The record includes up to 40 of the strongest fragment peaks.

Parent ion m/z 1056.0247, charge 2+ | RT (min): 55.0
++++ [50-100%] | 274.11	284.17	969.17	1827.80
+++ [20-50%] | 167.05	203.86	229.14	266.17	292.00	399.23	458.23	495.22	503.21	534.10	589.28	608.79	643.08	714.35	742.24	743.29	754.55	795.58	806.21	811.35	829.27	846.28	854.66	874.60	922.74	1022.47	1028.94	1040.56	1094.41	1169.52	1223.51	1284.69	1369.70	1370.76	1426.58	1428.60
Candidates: {"LSQEFHSLEDKLD(cam)LDHK": "45%", "LSQEFHSLED(cam)KLDLDHK": "20%", "LSQEFHSLEDK(cam)LDLDHK": "10%", "anything else": "25%"}
Observed mass: 2110.035 Da
Fragment assignments, assuming the first:
284.17  y2+
399.23  y3+
1040.56  y8+
1169.52  y9+
1369.70  y11+
458.23  b4+
742.24  b6+
829.27  b7+
1827.80  b15+
266.17  y2-H2O+
1022.47  y8-H2O+
811.35  b7-H2O+
714.35  a6+
1370.76  y11+ isotope

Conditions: The digest was prepared with trypsin. For these spectra the fragmentation method was HCD. Fragment tolerance: 0.5 m/z.